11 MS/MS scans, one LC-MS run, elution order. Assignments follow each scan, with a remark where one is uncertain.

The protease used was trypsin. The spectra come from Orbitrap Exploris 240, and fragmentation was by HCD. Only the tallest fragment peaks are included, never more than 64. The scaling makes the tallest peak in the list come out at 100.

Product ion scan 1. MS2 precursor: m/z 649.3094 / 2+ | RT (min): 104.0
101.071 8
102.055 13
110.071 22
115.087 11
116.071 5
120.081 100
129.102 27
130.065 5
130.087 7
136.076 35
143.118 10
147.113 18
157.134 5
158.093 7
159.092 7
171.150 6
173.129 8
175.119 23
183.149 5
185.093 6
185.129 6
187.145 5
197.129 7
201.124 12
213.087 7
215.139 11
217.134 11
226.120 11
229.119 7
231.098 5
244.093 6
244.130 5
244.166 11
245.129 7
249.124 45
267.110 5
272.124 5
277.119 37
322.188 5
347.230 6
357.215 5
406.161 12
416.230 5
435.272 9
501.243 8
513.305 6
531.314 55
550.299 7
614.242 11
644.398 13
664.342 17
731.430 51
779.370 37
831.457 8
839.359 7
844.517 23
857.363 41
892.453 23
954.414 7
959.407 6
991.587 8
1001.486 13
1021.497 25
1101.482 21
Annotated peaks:
mz,ion
175.119,y1
322.188,y2
435.272,y3
550.299,y4
664.342,y5
779.370,y6
892.453,y7
1021.497,y8
277.119,b2
406.161,b3
158.093,y1-17
959.407,b8-17
249.124,a2
102.055,imm E
120.081,imm F
Best match: FEELN[Deamidated]NDLFR, secure
Chemical formula: C58H84N14O20

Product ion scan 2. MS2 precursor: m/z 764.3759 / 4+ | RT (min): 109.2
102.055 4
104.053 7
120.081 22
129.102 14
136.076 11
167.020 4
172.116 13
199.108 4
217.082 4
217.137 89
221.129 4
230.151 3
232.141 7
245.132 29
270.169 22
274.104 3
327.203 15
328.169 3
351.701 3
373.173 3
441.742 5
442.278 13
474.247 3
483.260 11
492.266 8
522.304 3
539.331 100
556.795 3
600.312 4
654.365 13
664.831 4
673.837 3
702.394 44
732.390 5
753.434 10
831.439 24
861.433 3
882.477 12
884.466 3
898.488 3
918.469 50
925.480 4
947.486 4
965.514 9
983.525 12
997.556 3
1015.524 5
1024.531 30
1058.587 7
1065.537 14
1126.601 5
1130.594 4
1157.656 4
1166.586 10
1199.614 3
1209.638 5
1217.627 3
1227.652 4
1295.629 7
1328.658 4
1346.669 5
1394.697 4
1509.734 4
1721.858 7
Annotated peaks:
mz,ion
232.141,y2
442.278,y4
539.331,y5
270.169,y5^2+
702.394,y6
351.701,y6^2+
831.439,y7
918.469,y8
1065.537,y9
1166.586,y10
1295.629,y11
1394.697,y12
1721.858,y15
861.433,y15^2+
925.480,y16^2+
1024.531,y18^2+
522.304,y5-17
1015.524,y18-18^2+
199.108,int TP
217.082,int SE
230.151,int TK
327.203,int PTK
328.169,int PMV
654.365,int PTKPMV
102.055,imm E
104.053,imm M
120.081,imm F
136.076,imm Y
Best match: N[Deamidated]GDAGMVKMTPTKPMVVETFSEYPPLGR picked at isotope +1, probable
Chemical formula: C134H213N33O42S3

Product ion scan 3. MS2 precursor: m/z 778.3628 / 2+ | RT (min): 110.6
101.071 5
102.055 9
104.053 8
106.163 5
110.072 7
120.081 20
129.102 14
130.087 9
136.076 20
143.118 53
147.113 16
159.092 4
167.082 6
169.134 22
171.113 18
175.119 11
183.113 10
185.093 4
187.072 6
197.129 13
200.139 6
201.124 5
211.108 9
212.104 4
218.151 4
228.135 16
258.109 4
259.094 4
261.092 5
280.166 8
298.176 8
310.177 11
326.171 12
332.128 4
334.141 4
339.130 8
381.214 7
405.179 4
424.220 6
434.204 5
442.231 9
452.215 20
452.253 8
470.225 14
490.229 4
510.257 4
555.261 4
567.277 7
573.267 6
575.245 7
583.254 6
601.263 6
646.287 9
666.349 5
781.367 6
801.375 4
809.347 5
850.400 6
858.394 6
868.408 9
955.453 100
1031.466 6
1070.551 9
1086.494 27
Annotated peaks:
mz,ion
147.113,y1
310.177,y2
381.214,y3
510.257,y4
801.375,y7
858.394,y8
955.453,y9
1086.494,y10
470.225,b5
601.263,b6
129.102,y1-18
130.087,y1-17
339.130,b4-18
452.215,b5-18
583.254,b6-18
442.231,a5
573.267,a6
167.082,int PS-18
183.113,int SL-18
185.093,int PS
201.124,int SL
212.104,int PGG
280.166,int PSL-18
298.176,int PSL
575.245,int PGGSFE
102.055,imm E
104.053,imm M
120.081,imm F
136.076,imm Y
Best match: N[Deamidated]GPSLMPGGSFEAYK, secure
Chemical formula: C69H102N16O23S

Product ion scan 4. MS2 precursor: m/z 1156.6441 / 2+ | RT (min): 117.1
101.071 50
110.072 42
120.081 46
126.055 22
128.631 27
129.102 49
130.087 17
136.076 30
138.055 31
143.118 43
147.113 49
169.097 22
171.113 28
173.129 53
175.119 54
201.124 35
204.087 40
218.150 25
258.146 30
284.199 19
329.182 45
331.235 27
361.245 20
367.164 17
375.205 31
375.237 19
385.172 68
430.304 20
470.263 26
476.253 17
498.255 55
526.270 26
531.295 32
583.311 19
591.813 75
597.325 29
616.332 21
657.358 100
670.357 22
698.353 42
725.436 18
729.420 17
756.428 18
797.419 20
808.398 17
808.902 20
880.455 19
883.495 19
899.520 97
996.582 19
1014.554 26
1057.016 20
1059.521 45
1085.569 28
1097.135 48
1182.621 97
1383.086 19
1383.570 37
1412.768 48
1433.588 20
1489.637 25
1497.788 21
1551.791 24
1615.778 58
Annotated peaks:
mz,ion
147.113,y1
218.150,y2
331.235,y3
430.304,y4
899.520,y9
1014.554,y10
883.495,b8
996.582,b9
1412.768,b13
129.102,y1-18
130.087,y1-17
201.124,y2-17
Best match: KLEELGNVLTSLDPGDSIVIAK picked at isotope +1, probable
Chemical formula: C102H175N25O35

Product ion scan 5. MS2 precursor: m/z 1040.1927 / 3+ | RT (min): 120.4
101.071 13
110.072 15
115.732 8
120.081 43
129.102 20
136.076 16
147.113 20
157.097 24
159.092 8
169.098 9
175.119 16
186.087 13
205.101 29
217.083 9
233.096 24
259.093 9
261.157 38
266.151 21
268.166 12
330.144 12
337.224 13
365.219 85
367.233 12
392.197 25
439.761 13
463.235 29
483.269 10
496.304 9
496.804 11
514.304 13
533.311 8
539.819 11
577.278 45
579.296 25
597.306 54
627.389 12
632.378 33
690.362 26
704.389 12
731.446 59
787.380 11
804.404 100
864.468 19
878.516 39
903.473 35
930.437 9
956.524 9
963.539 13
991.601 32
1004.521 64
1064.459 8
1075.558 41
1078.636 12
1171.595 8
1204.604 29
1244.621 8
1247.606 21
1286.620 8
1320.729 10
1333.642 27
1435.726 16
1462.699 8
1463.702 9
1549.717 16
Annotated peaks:
mz,ion
147.113,y1
261.157,y2
392.197,y3
463.235,y4
577.278,y5
690.362,y6
804.404,y7
903.473,y8
1004.521,y9
1075.558,y10
1204.604,y11
1333.642,y12
1462.699,y13
1549.717,y14
233.096,b2
597.306,b6
129.102,y1-18
787.380,y7-17
579.296,b6-18
205.101,a2
169.098,int PA
186.087,int GQ
217.083,int SE
259.093,int EE
266.151,int PPA
268.166,int PAV
330.144,int SGGQ
365.219,int PPAV
101.071,imm Q
120.081,imm F
1463.702,y13 iso1
Best match: TMPPAVP[Oxidation]AVVFLSGGQSEEEATVNLNAMNK picked at isotope +1, probable
Chemical formula: C134H217N35O46S2

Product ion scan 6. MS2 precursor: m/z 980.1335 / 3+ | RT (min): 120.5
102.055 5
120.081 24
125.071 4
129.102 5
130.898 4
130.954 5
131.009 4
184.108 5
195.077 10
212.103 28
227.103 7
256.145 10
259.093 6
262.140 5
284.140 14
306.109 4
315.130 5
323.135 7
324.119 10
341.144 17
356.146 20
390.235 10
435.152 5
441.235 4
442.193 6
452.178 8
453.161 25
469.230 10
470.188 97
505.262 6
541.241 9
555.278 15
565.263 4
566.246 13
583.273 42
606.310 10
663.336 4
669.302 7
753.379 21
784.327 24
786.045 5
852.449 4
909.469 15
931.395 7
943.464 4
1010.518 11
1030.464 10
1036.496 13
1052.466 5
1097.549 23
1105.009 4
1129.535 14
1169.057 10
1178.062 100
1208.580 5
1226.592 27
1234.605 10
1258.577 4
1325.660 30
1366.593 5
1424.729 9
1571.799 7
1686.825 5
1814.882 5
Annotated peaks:
mz,ion
262.140,y2
390.235,y3
505.262,y4
606.310,y5
753.379,y6
852.449,y7
909.469,y8
1010.518,y9
1097.549,y10
1226.592,y11
1325.660,y12
663.336,y12^2+
1424.729,y13
1571.799,y14
1686.825,y15
1814.882,y17
943.464,y18^2+
212.103,b2
341.144,b3
1052.466,b9
1366.593,b13
129.102,y1-18
1208.580,y11-18
195.077,b2-17
323.135,b3-18
324.119,b3-17
184.108,a2
315.130,int AGAD
102.055,imm E
120.081,imm F
Best match: NPEDIPWAEAGADFVVESTGVFTDKDK picked at isotope +1, secure
Chemical formula: C131H193N31O46

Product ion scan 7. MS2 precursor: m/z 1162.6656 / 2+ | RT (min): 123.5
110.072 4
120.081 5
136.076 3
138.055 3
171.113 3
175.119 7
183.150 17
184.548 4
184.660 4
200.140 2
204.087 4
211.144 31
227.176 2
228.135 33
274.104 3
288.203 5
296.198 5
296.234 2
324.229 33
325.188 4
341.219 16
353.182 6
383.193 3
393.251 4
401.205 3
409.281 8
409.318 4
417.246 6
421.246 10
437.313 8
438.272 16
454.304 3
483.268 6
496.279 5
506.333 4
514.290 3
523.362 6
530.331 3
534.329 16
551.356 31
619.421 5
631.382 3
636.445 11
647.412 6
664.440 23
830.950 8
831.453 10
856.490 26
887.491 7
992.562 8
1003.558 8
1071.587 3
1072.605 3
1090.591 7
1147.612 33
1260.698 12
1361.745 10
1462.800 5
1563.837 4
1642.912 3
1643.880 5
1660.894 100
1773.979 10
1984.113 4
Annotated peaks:
mz,ion
175.119,y1
288.203,y2
530.331,y4
631.382,y5
856.490,y7
1003.558,y8
1090.591,y9
1147.612,y10
1260.698,y11
1361.745,y12
1462.800,y13
1563.837,y14
1660.894,y15
830.950,y15^2+
1773.979,y16
887.491,y16^2+
1984.113,y18
992.562,y18^2+
228.135,b2
341.219,b3
438.272,b4
551.356,b5
664.440,b6
1643.880,y15-17
421.246,b4-17
534.329,b5-17
647.412,b6-17
200.140,a2
523.362,a5
636.445,a6
171.113,int IG
183.150,int LP-28
211.144,int LP
227.176,int IL
324.229,int LPI
325.188,int NLP
401.205,int PTTT
437.313,int LPIL
514.290,int PTTTI
120.081,imm F
831.453,y15^2+ iso1
Best match: LNLPILPTTTIGSFPQTVE[Methyl]LR, uncertain

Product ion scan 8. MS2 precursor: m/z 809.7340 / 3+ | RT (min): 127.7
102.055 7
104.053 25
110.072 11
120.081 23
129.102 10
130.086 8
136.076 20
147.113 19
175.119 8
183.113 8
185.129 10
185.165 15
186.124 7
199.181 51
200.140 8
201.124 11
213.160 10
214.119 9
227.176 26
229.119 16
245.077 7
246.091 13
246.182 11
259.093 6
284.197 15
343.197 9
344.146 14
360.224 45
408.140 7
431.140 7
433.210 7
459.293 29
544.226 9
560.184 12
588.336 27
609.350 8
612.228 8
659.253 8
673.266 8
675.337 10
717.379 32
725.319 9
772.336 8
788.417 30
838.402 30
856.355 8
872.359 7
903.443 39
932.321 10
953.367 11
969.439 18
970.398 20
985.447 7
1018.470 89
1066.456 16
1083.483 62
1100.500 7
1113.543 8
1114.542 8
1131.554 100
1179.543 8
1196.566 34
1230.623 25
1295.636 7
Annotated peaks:
mz,ion
147.113,y1
246.182,y2
360.224,y3
459.293,y4
588.336,y5
717.379,y6
788.417,y7
903.443,y8
1018.470,y9
1131.554,y10
1230.623,y11
227.176,b2
284.197,b3
675.337,b6
838.402,b7
969.439,b8
1083.483,b9
1196.566,b10
1295.636,b11
129.102,y1-18
130.086,y1-17
343.197,y3-17
1113.543,y10-18
1066.456,b9-17
1179.543,b10-17
199.181,a2
185.165,int LV-28
186.124,int VN-28
201.124,int LD-28
213.160,int LV
214.119,int VN
229.119,int LD
245.077,int DE
246.091,int MN
259.093,int EE
344.146,int LDD
408.140,int DEY
431.140,int DDAE
433.210,int IGFD
102.055,imm E
104.053,imm M
120.081,imm F
136.076,imm Y
1114.542,y10-18 iso1
Best match: IIGFDEYMNLVLDDAEEVNVK picked at isotope +1, secure
Chemical formula: C108H168N24O37S

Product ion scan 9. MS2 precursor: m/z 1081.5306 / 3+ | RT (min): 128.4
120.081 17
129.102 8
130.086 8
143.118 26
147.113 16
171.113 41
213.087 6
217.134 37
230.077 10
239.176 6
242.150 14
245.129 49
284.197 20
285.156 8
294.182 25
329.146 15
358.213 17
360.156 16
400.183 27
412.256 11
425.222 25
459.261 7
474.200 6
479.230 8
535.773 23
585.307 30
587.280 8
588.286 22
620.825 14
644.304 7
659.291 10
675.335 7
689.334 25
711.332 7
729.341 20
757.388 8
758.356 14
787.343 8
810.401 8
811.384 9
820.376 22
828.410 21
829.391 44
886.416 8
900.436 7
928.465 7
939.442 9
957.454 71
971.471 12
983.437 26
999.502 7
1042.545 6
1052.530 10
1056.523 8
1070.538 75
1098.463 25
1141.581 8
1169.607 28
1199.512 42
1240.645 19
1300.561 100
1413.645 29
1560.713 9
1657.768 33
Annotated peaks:
mz,ion
147.113,y1
294.182,y2
425.222,y3
588.286,y4
689.334,y5
820.376,y6
983.437,y7
1098.463,y8
1199.512,y9
1300.561,y10
1413.645,y11
1560.713,y12
171.113,b2
284.197,b3
412.256,b4
729.341,b7
828.410,b8
957.454,b9
1070.538,b10
1169.607,b11
1240.645,b12
129.102,y1-18
130.086,y1-17
711.332,b7-18
810.401,b8-18
811.384,b8-17
939.442,b9-18
1052.530,b10-18
143.118,a2
1042.545,a10
230.077,int ND
242.150,int LQ
285.156,int AVN
329.146,int VND
400.183,int AVND
120.081,imm F
Best match: VALQSDDVELVAVNDP[Oxidation]FITTDYMTYMFK picked at isotope +1, probable
Chemical formula: C146H221N31O48S2

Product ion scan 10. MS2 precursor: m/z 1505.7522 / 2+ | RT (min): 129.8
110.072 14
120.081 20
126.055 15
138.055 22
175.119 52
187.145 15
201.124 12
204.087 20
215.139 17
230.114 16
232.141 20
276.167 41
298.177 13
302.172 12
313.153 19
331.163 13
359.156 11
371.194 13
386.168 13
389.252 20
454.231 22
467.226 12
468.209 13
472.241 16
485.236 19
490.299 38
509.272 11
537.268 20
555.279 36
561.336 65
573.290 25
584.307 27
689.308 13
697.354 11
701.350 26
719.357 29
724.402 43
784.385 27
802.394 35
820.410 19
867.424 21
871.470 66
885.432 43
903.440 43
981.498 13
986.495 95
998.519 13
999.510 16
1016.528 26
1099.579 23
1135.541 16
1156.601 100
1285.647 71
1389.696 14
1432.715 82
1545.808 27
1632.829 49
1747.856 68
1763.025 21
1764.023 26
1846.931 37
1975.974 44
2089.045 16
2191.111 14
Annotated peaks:
mz,ion
175.119,y1
276.167,y2
389.252,y3
490.299,y4
561.336,y5
724.402,y6
871.470,y7
986.495,y8
1099.579,y9
1156.601,y10
1285.647,y11
1432.715,y12
1545.808,y13
1632.829,y14
1747.856,y15
1846.931,y16
1975.974,y17
2089.045,y18
215.139,b2
302.172,b3
719.357,b7
820.410,b8
371.194,b4-18
472.241,b5-18
573.290,b6-18
701.350,b7-18
802.394,b8-18
903.440,b9-18
1016.528,b10-18
187.145,a2
201.124,int LS
230.114,int TQ
313.153,int TTQ-18
331.163,int TTQ
120.081,imm F
Best match: TLSSTTQTTIEVDSLFEGIDFYATITR picked at isotope +1, secure
Chemical formula: C133H209N31O48

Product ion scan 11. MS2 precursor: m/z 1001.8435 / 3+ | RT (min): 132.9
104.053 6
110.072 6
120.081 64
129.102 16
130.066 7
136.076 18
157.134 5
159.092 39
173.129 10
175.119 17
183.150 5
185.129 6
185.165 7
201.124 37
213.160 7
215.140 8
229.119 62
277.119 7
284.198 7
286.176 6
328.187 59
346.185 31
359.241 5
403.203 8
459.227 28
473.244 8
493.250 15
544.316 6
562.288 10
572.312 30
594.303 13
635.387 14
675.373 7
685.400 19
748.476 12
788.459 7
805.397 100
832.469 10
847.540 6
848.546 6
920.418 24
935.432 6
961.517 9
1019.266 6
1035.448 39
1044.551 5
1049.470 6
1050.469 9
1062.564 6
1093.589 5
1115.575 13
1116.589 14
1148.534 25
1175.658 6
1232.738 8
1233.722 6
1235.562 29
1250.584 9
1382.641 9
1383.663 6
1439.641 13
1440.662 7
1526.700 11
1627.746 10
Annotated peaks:
mz,ion
175.119,y1
346.185,y3
493.250,y4
594.303,y5
805.397,y7
403.203,y7^2+
920.418,y8
1035.448,y9
1148.534,y10
1235.562,y11
1382.641,y12
1439.641,y13
1526.700,y14
1627.746,y15
229.119,b2
328.187,b3
201.124,a2
157.134,int AL-28
185.129,int AL
185.165,int LV-28
213.160,int LV
215.140,int LT
277.119,int FE
286.176,int TAL
104.053,imm M
120.081,imm F
Best match: DLVM[Oxidation]LLFETALLTSGFSLDDPNTFGNR picked at isotope +1, probable
Chemical formula: C134H208N32O44S